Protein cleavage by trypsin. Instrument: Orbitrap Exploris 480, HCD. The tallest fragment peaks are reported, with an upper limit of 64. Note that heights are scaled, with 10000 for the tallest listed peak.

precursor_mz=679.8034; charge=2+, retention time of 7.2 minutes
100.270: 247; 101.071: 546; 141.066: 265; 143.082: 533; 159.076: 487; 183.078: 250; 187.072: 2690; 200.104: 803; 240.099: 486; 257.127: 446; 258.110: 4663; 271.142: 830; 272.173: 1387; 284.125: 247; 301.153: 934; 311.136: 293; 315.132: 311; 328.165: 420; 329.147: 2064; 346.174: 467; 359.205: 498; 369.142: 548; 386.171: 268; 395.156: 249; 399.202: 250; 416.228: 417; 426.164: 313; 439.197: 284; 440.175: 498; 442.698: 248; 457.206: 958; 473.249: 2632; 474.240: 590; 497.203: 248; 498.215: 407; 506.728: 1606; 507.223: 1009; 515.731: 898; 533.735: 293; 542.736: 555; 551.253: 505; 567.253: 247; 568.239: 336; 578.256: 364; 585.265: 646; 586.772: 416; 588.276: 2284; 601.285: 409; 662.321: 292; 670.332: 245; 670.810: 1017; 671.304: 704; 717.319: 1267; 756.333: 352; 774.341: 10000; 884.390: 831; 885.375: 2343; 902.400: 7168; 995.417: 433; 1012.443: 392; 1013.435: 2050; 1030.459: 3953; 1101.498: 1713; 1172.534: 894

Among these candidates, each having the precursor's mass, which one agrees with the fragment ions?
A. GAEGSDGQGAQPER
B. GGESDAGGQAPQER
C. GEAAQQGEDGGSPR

GEAAQQGEDGGSPR (C). Compare the matched b and y ions: 4 for A, 0 for B and 19 for C.

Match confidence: 99%
Ion assignments: imm(Q) 101.07 | AA internal 143.08 | a(2) 159.08 | b(2) 187.07 | AQ internal 200.10 | b(3)-H2O 240.10 | QQ internal 257.13 | b(3) 258.11 | AAQ internal 271.14 | y(2) 272.17 | a(4) 301.15 | b(4)-H2O 311.14 | QGE internal 315.13 | AQQ internal 328.17 | b(4) 329.15 | y(3) 359.21 | y(4)-NH3 399.20 | y(4) 416.23 | b(5)-H2O 439.20 | b(5)-NH3 440.18 | y(9)-H2O++ 442.70 | b(5) 457.21 | y(5) 473.25 | y(10)-H2O++ 506.73 | y(10)-NH3++ 507.22 | y(10)++ 515.73 | y(11)-NH3++ 542.74 | y(11)++ 551.25 | b(6)-H2O 567.25 | b(6)-NH3 568.24 | y(12)-NH3++ 578.26 | b(6) 585.27 | y(12)++ 586.77 | y(6) 588.28 | y(7) 717.32 | y(8)-H2O 756.33 | y(8) 774.34 | y(9)-H2O 884.39 | y(9)-NH3 885.38 | y(9) 902.40 | y(10)-H2O 1012.44 | y(10)-NH3 1013.44 | y(10) 1030.46 | y(11) 1101.50 | y(12) 1172.53